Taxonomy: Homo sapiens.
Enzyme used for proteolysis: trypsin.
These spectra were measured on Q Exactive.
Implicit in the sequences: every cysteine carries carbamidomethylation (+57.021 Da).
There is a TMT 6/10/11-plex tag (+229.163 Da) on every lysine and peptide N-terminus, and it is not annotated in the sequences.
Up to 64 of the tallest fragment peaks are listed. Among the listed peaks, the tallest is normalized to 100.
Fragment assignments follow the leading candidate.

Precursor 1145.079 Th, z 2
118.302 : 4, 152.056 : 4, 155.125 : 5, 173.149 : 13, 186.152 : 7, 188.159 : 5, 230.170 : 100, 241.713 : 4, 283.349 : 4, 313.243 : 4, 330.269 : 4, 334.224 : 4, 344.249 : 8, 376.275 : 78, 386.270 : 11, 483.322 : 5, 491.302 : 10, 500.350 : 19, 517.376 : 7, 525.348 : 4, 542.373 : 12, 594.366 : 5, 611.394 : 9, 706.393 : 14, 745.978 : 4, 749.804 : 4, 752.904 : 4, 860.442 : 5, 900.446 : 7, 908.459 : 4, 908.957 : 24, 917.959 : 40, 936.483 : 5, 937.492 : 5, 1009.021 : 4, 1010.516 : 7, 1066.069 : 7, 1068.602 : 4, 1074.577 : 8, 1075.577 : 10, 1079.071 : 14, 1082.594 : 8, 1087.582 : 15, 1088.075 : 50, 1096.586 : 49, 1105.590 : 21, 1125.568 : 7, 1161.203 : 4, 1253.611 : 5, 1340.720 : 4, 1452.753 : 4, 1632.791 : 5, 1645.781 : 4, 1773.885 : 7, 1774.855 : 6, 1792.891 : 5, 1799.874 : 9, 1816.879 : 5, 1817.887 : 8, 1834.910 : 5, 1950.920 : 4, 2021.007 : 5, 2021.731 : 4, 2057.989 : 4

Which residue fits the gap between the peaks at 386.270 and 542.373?
The gap is 156.103, which matches arginine (R), residue mass 156.101.

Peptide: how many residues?
It has 15 residues.

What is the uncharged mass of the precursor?
2288.143 Da, found by subtracting 1.00728 from the m/z and multiplying the difference by 2.

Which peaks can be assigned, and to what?
376.28 -> y1 +K, 491.30 -> y2 +D, 706.39 -> y4 +SQ, 936.48 -> y6 +TE, 1253.61 -> y9 +EST, 386.27 -> b1 +R, 542.37 -> b2 +R, 525.35 -> b2-NH3, 611.39 -> b3-H3PO4, 908.46 -> b14-H3PO4^2, 230.17 -> cleaved tag, 937.49 -> y6 isotope

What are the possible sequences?
1. RRS(ph)EVVESTTESQDK, probability 0.85
2. RRSEVVEST(ph)TESQDK, probability 0.10
The peaks do not settle the modification site.

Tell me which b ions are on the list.
b1 and b2.

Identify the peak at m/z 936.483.
The ion observed at m/z 936.483 is y6. It represents the last 6 residues (TESQDK), charge 1+.